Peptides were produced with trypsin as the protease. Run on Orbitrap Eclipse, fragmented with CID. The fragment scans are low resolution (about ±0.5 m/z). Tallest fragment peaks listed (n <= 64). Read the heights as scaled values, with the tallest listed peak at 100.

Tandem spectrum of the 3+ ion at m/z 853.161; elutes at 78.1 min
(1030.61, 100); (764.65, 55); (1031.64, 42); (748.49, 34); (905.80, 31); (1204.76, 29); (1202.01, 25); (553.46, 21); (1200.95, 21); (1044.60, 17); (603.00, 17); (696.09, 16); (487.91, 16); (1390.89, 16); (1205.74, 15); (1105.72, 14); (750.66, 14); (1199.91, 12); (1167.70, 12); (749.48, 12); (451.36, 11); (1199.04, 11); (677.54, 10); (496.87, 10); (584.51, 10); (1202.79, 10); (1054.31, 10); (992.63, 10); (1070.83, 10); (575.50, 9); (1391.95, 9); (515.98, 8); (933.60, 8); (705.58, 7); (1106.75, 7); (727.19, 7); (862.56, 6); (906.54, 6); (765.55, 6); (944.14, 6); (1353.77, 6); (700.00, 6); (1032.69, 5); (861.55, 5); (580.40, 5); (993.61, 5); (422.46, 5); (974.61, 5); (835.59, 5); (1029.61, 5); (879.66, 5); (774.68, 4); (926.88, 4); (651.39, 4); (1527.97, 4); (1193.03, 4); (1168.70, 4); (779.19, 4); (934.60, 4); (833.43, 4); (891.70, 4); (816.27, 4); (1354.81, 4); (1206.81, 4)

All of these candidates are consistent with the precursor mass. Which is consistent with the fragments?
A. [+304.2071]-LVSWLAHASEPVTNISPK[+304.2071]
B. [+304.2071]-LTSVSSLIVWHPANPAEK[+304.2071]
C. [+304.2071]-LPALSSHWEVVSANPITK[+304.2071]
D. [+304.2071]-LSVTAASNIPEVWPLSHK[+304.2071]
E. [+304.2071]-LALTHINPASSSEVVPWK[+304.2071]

Option B. Matched b and y fragment ions: 9 for A, 25 for B, 4 for C, 7 for D and 7 for E.

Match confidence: 99%
Peak assignments:
- 451.36: y1 +K[+304.2071]
- 580.40: y2 +E
- 651.39: y3 +A
- 748.49: y4 +P
- 862.56: y5 +N
- 933.60: y6 +A
- 1030.61: y7 +P
- 515.98: y7++
- 1167.70: y8 +H
- 584.51: y8++
- 1353.77: y9 +W
- 677.54: y9++
- 727.19: y10++ +V
- 1070.83: y17++
- 705.58: b4
- 879.66: b6 +SS
- 992.63: b7 +L
- 496.87: b7++
- 1105.72: b8 +I
- 553.46: b8++
- 1204.76: b9 +V
- 603.00: b9++
- 1390.89: b10 +W
- 696.09: b10++
- 1527.97: b11 +H
- 764.65: b11++
- 905.80: b14++ +PAN
- 1054.31: b17++ +PAE
- 861.55: b6-H2O
- 974.61: b7-H2O
- 749.48: y4 M+1
- 934.60: y6 M+1
- 993.61: b7 M+1
- 1031.64: y7 M+1
- 1106.75: b8 M+1
- 1168.70: y8 M+1
- 1205.74: b9 M+1
- 1354.81: y9 M+1
- 1391.95: b10 M+1